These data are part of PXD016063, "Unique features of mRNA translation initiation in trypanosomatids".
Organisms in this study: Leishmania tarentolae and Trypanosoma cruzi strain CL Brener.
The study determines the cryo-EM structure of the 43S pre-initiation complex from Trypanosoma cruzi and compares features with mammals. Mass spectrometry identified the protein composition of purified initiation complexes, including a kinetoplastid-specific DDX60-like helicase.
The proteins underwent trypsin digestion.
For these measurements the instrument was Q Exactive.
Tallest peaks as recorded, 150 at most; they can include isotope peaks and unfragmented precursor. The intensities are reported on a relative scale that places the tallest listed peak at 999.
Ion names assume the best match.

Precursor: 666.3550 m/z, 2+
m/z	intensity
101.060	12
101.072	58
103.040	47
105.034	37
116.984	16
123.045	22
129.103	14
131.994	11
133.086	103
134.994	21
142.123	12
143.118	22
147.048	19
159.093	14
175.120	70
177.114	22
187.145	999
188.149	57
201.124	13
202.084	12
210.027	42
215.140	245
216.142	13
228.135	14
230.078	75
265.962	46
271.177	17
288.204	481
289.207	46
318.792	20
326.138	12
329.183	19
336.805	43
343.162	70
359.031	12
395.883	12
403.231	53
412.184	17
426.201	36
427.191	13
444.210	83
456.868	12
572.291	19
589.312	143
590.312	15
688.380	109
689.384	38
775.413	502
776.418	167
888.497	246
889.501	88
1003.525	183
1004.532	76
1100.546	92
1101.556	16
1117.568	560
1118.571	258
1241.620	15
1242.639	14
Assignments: 159.09 immonium W; 175.12 y1+; 187.15 a2+; 188.15 a2+ isotope; 201.12 internal-LS; 202.08 internal-ND-CO; 215.14 b2+; 216.14 b2+ isotope; 228.14 internal-LN; 230.08 internal-ND; 271.18 y2-NH3+; 288.20 y2+; 289.21 y2+ isotope; 329.18 b3+; 343.16 internal-LND; 403.23 y3+; 426.20 b4-H2O+; 444.21 b4+; 572.29 y4-NH3+; 589.31 y4+; 590.31 y4+ isotope; 688.38 y5+; 689.38 y5+ isotope; 775.41 y6+; 776.42 y6+ isotope; 888.50 y7+; 889.50 y7+ isotope; 1003.53 y8+; 1004.53 y8+ isotope; 1100.55 y9-NH3+; 1101.56 y9-NH3+ isotope; 1117.57 y9+; 1118.57 y9+ isotope
Suggested sequence: TLNDLSVWDIR
Confidence in the match: 0.99
Chemical formula: C59H94N16O19
Monoisotopic mass: 1330.6881 Da
Share of listed intensity explained: 88%
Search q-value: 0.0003
Protein: Translation initiation factor, putative (Tc00.1047053511303.60, Q4DSL1)
Taxon: Trypanosoma cruzi
Order not shown by the fragments: T1-L2